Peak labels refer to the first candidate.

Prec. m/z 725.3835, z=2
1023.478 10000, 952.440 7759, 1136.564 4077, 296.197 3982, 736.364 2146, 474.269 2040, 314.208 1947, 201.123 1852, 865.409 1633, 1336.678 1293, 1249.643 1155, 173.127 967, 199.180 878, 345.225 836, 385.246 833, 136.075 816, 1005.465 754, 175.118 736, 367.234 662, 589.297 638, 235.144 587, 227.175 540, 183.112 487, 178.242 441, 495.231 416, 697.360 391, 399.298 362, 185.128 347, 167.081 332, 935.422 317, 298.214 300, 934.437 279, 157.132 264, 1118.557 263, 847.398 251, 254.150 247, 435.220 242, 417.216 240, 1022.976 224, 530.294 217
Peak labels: 175.118 [y1], 345.225 [y3], 474.269 [y4], 589.297 [y5], 736.364 [y6], 865.409 [y7], 952.440 [y8], 1023.478 [y9], 1136.564 [y10], 1249.643 [y11], 1336.678 [y12], 201.123 [b2], 314.208 [b3], 847.398 [y7-H2O], 934.437 [y8-H2O], 935.422 [y8-NH3], 1005.465 [y9-H2O], 1118.557 [y10-H2O], 183.112 [b2-H2O], 296.197 [b3-H2O], 173.127 [a2], 157.132 [int(LA-CO)], 185.128 [int(LA)], 199.180 [int(LL-CO)], 227.175 [int(LL)], 298.214 [int(LLA)], 385.246 [int(SLLA)]
Likeliest peptide: ISLLASEFDEGLR
Posterior probability: 99%
Mods: none
Chemical formula: C64H104N16O22
Calculated mass: 1448.7511 Da
Mass error: +0.9 ppm
Bonds covered: 11 of 12
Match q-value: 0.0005
Source protein: Uncharacterized protein (I4F81_005687, A0ACC3BZ39)
Protein positions: 187-199
Order taken from the database: G11-L12

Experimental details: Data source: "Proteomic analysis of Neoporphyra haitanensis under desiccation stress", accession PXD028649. Sample source (organism): Pyropia haitanensis. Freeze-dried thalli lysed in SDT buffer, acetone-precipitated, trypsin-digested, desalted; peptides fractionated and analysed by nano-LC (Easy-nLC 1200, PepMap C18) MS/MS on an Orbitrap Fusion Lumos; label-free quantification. Sample details: material: thalli; treatment: desiccation to 5% relative water content. Protein cleavage by trypsin. Acquisition details: instrument Orbitrap Fusion Lumos, fragmentation HCD.